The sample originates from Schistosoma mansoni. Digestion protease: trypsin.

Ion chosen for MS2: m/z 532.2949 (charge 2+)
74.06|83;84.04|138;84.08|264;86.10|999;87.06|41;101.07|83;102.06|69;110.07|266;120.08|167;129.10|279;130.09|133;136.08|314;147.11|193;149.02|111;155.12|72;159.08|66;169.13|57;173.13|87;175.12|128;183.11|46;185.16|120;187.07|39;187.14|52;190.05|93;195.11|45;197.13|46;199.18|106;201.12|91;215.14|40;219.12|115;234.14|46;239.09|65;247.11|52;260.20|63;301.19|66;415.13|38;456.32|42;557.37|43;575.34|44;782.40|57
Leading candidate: M[+15.9949]VALATSNLK - 90%
Mods: oxidation on M1 | Calculated mass: 1062.5743 Da | Precursor mass error: +0.9 ppm | Bond coverage: 3 of 9 | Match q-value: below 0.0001 | Measured neutral mass: 1062.575 Da
Fragment assignments: Imm-T (74.06), Imm-K-17 (84.08), Imm-L/I (86.10), Imm-N (87.06), y(1)-18 (129.10), y(1)-17 (130.09), y(1) (147.11), b(2)-64 (183.11), a(2) (219.12), b(2) (247.11), y(2) (260.20)